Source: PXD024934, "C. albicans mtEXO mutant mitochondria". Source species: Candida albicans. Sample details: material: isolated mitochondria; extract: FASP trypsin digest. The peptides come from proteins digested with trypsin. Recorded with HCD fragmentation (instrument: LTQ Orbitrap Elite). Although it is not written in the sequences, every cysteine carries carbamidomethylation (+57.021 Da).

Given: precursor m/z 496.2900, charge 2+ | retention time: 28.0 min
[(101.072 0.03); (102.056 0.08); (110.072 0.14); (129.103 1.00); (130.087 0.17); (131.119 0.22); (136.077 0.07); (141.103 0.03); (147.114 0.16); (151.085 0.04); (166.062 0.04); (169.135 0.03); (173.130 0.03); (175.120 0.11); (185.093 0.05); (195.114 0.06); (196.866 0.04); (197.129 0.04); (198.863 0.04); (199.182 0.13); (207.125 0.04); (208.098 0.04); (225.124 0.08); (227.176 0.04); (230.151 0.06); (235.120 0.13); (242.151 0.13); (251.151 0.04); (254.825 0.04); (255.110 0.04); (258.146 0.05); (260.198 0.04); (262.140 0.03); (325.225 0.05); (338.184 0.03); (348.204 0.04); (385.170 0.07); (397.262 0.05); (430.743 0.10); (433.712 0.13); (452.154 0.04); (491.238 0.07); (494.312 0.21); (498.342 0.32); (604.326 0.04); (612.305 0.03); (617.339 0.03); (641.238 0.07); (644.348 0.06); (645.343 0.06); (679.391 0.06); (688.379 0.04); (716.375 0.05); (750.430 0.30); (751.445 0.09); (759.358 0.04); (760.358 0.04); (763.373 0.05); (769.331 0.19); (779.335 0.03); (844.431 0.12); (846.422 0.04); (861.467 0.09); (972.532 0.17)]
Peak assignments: y1 147.11, y2 260.20, y3 397.26, y4 494.31, y6 679.39, y7 750.43, b2 242.15, y1-H2O 129.10, y1-NH3 130.09, y8-NH3 861.47, b2-NH3 225.12, int(PHL) 348.20, imm Q 101.07, imm H 110.07
Match: IQAANPHLK
Confidence: very high, 99%
Lower-ranked matches: none
Mass error: +4.4 ppm; Explained intensity: 42%; Cleavages seen: 6 of 8; Species: Candida albicans; Observed mass: 990.565 Da; Residues whose order the peaks leave open: I1-Q2, A4-N5